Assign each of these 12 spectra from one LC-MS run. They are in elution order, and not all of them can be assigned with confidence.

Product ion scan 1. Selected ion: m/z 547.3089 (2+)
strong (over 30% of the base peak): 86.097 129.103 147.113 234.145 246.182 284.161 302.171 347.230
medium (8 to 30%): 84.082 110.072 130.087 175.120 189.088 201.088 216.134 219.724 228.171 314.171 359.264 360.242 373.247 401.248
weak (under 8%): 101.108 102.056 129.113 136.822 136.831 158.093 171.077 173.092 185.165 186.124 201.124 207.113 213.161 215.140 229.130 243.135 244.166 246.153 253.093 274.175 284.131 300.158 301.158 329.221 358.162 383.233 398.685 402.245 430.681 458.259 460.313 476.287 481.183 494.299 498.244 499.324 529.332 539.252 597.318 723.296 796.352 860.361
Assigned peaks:
147.113: y1
234.145: y2
347.230: y3
494.299: y4
186.124: b2
129.103: y1-H2O
130.087: y1-NH3
216.134: y2-H2O
329.221: y3-H2O
476.287: y4-H2O
101.108: a1
84.082: imm(K-NH3)
86.097: imm(L/I)
102.056: imm(E)
Assignment: KGWVEFISK
Certainty: 55%

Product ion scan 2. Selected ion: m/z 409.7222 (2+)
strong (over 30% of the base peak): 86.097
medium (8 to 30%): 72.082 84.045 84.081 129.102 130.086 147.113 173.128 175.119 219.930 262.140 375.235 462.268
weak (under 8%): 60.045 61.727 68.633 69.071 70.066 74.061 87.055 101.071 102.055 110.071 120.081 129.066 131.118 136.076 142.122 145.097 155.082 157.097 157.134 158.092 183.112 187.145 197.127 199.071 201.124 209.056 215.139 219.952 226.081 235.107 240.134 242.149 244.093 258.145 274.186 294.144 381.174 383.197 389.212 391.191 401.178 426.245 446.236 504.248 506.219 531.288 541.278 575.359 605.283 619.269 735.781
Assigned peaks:
175.119: y1
274.186: y2
375.235: y3
462.268: y4
244.093: b2
158.092: y1-NH3
226.081: b2-H2O
102.055: a1
173.128: LS-CO internal
183.112: LS-H2O internal
201.124: LS internal
60.045: imm(S)
72.082: imm(V)
74.061: imm(T)
84.045: imm(E-H2O)
86.097: imm(L/I)
87.055: imm(N)
Assignment: ENLSTVR
Certainty: 70%

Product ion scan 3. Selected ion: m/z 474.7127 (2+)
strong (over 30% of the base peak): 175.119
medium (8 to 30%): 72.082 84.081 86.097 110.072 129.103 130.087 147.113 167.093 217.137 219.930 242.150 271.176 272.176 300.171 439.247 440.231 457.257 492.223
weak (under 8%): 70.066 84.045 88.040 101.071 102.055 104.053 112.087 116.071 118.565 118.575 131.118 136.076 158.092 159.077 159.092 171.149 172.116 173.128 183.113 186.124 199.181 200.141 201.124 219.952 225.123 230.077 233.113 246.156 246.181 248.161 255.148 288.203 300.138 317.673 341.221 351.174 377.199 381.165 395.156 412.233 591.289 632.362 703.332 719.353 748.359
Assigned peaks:
175.119: y1
246.156: y2
377.199: y3
492.223: y4
591.289: y5
719.353: y6
230.077: b2
158.092: y1-NH3
351.174: y6-H2O²⁺
88.040: a1
72.082: imm(V)
84.045: imm(Q-NH3)
101.071: imm(Q)
104.053: imm(M)
112.087: imm(R-NH3)
Assignment: DNQVDMAR
Certainty: 90%
Mods: none
Molecular formula: C36H61N13O15S
Calculated monoisotopic mass: 947.4131 Da
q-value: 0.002
Protein's organism: Drosophila melanogaster
Residues the ladder does not order: D1-N2

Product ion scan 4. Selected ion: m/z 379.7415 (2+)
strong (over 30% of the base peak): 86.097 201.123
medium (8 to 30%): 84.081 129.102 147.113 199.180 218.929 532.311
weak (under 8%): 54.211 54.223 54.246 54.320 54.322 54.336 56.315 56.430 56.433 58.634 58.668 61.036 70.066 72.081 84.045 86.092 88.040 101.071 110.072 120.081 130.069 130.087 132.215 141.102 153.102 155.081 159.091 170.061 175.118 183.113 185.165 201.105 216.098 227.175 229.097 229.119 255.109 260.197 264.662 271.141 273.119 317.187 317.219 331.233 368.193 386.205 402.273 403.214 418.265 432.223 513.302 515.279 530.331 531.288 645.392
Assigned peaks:
147.113: y1
260.197: y2
317.219: y3
418.265: y4
532.311: y5
645.392: y6
227.175: b2
129.102: y1-H2O
130.087: y1-NH3
201.123: y4-NH3²⁺
515.279: y5-NH3
199.180: a2
216.098: NT internal
255.109: NTG-H2O internal
273.119: NTG internal
386.205: LNTG internal
84.081: imm(K-NH3)
86.097: imm(L/I)
Assignment: LLNTGLK
Certainty: 95%
Mods: none
Molecular formula: C34H63N9O10
Calculated monoisotopic mass: 757.4698 Da
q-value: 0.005
Residues the ladder does not order: none

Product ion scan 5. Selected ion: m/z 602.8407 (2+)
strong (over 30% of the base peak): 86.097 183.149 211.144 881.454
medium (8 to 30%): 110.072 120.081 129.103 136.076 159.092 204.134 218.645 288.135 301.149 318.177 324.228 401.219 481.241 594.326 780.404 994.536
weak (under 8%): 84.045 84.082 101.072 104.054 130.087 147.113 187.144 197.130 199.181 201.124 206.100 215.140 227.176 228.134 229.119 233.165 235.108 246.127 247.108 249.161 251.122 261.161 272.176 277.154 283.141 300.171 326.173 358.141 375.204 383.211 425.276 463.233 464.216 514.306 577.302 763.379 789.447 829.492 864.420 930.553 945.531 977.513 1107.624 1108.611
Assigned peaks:
147.113: y1
204.134: y2
318.177: y3
481.241: y4
594.326: y5
780.404: y6
881.454: y7
994.536: y8
1107.624: y9
211.144: b2
324.228: b3
425.276: b4
129.103: y1-H2O
130.087: y1-NH3
301.149: y3-NH3
463.233: y4-H2O
464.216: y4-NH3
577.302: y5-NH3
763.379: y6-NH3
864.420: y7-NH3
977.513: y8-NH3
183.149: a2
187.144: IT-CO internal
197.130: IT-H2O internal
199.181: LI-CO internal
215.140: IT internal
227.176: LI internal
249.161: LY-CO internal
272.176: WL-CO internal
277.154: LY internal
288.135: TW internal
300.171: WL internal
383.211: ITW-H2O internal
401.219: ITW internal
514.306: LITW internal
84.082: imm(K-NH3)
86.097: imm(L/I)
136.076: imm(Y)
159.092: imm(W)
Assignment: PLITWLYNGK
Certainty: 90%
Mods: none
Molecular formula: C59H89N13O14
Calculated monoisotopic mass: 1203.6652 Da
Residues the ladder does not order: none

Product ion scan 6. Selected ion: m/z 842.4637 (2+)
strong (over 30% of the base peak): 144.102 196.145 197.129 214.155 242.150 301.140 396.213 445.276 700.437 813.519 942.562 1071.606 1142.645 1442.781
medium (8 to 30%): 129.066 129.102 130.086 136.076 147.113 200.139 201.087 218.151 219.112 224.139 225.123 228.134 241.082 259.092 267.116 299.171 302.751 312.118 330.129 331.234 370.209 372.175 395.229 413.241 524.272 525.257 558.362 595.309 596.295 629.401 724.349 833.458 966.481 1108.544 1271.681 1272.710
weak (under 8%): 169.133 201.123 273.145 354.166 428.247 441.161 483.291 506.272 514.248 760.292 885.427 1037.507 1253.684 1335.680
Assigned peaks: none
Assignment: none found

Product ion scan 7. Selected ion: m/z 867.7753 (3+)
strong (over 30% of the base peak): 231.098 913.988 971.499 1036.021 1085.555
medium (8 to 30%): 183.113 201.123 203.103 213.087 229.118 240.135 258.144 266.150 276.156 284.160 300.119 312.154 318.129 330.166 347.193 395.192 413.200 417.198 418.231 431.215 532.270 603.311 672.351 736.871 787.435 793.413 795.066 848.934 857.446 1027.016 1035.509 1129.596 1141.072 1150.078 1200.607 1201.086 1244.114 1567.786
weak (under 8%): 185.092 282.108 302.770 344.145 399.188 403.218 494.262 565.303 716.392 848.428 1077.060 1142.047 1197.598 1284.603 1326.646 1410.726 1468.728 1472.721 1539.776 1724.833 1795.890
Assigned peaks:
848.934: y14²⁺
1200.607: y20²⁺
1244.114: y21²⁺
Assignment: NSLKYADLPYMGEITLDNYKPR
Certainty: 45%

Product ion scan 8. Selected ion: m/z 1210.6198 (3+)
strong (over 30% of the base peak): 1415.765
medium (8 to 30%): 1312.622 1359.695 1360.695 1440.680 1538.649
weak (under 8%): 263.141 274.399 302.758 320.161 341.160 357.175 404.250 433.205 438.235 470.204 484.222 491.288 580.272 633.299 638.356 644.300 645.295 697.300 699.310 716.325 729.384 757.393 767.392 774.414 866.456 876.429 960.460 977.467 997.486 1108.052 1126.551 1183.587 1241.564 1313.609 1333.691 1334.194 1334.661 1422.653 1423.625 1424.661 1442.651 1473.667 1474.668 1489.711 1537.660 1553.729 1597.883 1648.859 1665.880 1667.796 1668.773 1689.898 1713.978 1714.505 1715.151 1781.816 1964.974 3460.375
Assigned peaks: none
Assignment: no peptide assigned

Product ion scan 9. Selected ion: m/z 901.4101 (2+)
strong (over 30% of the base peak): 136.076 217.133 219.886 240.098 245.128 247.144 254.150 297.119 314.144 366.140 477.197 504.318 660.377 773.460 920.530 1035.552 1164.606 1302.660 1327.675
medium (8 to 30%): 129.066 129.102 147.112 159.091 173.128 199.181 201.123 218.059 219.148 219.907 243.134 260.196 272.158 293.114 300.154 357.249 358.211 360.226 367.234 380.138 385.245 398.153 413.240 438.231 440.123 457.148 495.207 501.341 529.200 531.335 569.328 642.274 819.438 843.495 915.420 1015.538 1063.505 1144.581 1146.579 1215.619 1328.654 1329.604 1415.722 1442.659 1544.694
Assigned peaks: none
Assignment: none found

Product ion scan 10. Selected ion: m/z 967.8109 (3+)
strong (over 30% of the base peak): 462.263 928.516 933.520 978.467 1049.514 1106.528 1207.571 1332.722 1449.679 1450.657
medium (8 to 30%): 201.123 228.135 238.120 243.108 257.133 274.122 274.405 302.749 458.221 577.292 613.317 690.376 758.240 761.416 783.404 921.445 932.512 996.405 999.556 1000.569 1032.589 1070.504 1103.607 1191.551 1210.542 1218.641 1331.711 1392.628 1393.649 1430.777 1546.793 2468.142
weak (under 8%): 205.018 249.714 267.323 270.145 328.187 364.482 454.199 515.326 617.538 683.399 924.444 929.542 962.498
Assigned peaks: none
Assignment: not identified

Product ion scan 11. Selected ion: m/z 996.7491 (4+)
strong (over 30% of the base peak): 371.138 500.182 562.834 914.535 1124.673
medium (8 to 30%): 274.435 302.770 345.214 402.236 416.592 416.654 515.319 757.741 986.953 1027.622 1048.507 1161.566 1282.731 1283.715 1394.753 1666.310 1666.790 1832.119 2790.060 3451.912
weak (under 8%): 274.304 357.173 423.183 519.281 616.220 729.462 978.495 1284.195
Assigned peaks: none
Assignment: unknown

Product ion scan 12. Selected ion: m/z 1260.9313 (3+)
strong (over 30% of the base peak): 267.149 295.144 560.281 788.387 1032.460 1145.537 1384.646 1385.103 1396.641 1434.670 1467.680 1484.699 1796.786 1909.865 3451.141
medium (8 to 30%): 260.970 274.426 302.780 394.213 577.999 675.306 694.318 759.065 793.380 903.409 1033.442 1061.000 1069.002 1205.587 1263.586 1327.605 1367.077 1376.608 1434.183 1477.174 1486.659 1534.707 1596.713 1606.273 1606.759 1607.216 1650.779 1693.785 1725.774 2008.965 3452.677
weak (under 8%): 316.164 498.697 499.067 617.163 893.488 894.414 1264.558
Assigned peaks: none
Assignment: no reliable match
Part of the spectrum fits: FFVSSGSVTVNEDSSVQVLAEEAHNIEDIDANEAR/3 at m/z 1260.26, with b2 295.144, b3 394.213, y5 560.281, y6 675.306, y7 788.387, y9 1032.460, y10 1145.537, y12 1396.641, y13 1467.680, y15 1725.774, y18 2008.965

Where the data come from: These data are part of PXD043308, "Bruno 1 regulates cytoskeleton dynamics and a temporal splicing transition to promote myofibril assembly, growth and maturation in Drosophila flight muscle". Sampled organism(s): Drosophila melanogaster. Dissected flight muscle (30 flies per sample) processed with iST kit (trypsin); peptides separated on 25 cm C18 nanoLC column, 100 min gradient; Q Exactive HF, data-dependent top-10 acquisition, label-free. Sample conditions: material: flight muscle. Protease for the digest: trypsin. Instrument: Q Exactive HF (fragmentation by HCD).